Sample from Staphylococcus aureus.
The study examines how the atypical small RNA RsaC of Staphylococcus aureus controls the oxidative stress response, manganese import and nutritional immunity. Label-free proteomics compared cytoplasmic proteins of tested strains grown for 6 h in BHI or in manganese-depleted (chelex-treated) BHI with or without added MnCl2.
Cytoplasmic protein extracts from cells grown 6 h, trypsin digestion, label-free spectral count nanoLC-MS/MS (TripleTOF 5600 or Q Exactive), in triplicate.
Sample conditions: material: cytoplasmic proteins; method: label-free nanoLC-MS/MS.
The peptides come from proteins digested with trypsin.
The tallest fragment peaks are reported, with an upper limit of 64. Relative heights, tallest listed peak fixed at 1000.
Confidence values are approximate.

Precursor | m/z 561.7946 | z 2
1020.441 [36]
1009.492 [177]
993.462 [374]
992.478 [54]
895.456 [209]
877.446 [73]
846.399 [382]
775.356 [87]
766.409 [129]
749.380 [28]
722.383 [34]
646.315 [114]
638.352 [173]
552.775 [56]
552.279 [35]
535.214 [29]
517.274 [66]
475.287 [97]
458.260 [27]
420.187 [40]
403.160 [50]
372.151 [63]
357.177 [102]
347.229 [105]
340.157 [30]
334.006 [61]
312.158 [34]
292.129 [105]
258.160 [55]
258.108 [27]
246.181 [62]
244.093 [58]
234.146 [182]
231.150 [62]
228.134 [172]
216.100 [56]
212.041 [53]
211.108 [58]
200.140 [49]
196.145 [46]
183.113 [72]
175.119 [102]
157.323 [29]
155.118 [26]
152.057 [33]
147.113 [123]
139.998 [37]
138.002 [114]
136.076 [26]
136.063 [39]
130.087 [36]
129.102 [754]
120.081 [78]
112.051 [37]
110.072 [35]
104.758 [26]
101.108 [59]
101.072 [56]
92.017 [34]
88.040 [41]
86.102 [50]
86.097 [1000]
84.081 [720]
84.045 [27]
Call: INEQYQISK
ID confidence: almost certain, 99%
Modifications: none | Elemental formula: C49H79N13O17 | Calculated mass: 1121.5717 Da | Share of listed intensity explained: 63% | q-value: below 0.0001 | From protein: Probable malate:quinone oxidoreductase 1 (mqo1, P65421) | Residues whose order the peaks leave open: none
Fragment assignments: [(147.113, "y1"), (234.146, "y2"), (347.229, "y3"), (475.287, "y4"), (638.352, "y5"), (766.409, "y6"), (895.456, "y7"), (1009.492, "y8"), (228.134, "b2"), (357.177, "b3"), (129.102, "y1-H2O"), (130.087, "y1-NH3"), (458.260, "y4-NH3"), (749.380, "y6-NH3"), (877.446, "y7-H2O"), (992.478, "y8-NH3"), (211.108, "b2-NH3"), (200.140, "a2"), (372.151, "int. NEQ"), (420.187, "int. QYQ"), (535.214, "int. NEQY"), (84.045, "immonium E-H2O"), (84.081, "immonium K-NH3"), (86.097, "immonium L/I"), (101.072, "immonium Q"), (101.108, "immonium K"), (136.076, "immonium Y")]
Further peaks fit a co-eluting peptide: KFAEEENVR, charge 2, m/z 561.28; its peaks: y1 175.119, y4 517.274, y5 646.315, y6 775.356, y7 846.399, y8 993.462